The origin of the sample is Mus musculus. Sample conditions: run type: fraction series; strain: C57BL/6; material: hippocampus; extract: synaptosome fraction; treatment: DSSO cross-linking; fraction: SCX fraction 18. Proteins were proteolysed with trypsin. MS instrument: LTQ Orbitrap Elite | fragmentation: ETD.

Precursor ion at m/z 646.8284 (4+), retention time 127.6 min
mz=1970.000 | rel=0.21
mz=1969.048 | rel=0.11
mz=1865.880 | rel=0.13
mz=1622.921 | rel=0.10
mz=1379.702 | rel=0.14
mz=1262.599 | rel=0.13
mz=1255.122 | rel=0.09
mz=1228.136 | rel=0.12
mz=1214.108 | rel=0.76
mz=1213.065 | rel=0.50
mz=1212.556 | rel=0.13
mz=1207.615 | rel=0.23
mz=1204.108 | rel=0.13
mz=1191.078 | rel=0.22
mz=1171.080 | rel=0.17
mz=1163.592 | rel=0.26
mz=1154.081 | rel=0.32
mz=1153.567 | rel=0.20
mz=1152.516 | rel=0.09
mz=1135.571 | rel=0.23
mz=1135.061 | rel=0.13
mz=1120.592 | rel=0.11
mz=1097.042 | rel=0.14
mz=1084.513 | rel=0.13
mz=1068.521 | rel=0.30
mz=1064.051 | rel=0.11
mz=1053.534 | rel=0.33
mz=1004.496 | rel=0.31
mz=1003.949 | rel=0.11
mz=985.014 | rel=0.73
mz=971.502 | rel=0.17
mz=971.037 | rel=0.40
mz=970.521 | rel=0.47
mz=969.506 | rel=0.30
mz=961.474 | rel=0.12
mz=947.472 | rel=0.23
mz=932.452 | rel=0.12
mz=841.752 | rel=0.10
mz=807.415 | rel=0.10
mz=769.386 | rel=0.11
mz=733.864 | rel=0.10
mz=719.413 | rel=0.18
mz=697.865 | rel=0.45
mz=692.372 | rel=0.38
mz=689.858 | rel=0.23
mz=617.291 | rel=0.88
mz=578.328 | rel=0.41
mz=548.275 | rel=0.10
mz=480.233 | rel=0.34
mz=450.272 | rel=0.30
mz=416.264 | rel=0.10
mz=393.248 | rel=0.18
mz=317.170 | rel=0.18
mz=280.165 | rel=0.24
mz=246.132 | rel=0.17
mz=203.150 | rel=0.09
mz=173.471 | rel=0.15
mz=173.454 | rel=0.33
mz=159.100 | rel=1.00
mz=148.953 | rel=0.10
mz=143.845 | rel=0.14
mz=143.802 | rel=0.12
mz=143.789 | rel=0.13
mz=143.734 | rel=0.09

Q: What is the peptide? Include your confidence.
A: YVLGQNSPPFSSVPEIVHHYASR, high, 99%

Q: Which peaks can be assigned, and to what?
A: 159.100 = z1; 246.132 = z2; 317.170 = z3; 480.233 = z4; 617.291 = z5; 548.275 = z9^2; 689.858 = z12^2; 947.472 = z17^2; 1004.496 = z18^2; 1068.521 = z19^2; 1097.042 = z20^2; 1153.567 = z21^2; 769.386 = z21^3; 280.165 = c2; 393.248 = c3; 450.272 = c4; 578.328 = c5; 692.372 = c6; 1120.592 = c10; 1207.615 = c11; 985.014 = c18^2; 1053.534 = c19^2; 1135.061 = c20^2; 1214.108 = c22^2; 1379.702 = z12+H; 1135.571 = c20^2 iso1

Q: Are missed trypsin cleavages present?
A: Zero.

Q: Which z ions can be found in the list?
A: z1, z2, z3, z4, z5, z9, z12, z17, z18, z19, z20 and z21.

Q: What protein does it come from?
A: SH2 domain-containing adapter protein F (Shf, Q8CG80), residues 195 to 217.